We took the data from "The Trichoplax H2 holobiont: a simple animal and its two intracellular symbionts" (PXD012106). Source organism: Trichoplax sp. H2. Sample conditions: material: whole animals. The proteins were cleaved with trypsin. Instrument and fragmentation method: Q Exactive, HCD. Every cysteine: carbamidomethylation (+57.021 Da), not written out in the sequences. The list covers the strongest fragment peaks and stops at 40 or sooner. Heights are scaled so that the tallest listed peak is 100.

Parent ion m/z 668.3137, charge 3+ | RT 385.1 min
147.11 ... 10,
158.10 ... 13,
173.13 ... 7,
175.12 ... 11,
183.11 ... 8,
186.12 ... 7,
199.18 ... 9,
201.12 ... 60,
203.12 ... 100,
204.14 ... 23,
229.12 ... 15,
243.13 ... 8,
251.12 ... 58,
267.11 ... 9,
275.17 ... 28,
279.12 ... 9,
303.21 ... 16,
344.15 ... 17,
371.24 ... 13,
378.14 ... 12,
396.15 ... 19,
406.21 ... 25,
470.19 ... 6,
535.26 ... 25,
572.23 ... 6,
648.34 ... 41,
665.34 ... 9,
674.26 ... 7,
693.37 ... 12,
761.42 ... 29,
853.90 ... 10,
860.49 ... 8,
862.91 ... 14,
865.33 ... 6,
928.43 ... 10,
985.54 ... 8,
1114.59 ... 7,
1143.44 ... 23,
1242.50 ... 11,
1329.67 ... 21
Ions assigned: 147.11 y1; 186.12 y2-H2O; 201.12 int(EV-CO); 204.14 y2; 229.12 int(EV); 243.13 int(LE); 251.12 a2; 267.11 int(EH); 275.17 y3; 279.12 b2; 378.14 int(EEH-H2O); 396.15 int(EEH); 406.21 y4; 470.19 int(PGGEE); 535.26 y5; 572.23 b10^2+; 648.34 y6; 665.34 y13^2+; 674.26 b5; 761.42 y7; 853.90 y16-H2O^2+; 860.49 y8; 862.91 y16^2+; 928.43 y17^2+; 1143.44 b10; 1242.50 b11; 1329.67 y13
Top hit: FMEEHPGGEEVLLEMAGK
Conf.: 99%
Formula: C87H135N21O29S2; Backbone bonds with an ion: 11 of 17; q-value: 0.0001; Protein: Cytochrome b5 (TRIADDRAFT_38183, B3S6U7); Location: 38-55; Residues whose order the peaks leave open: E3-H5, P6-E10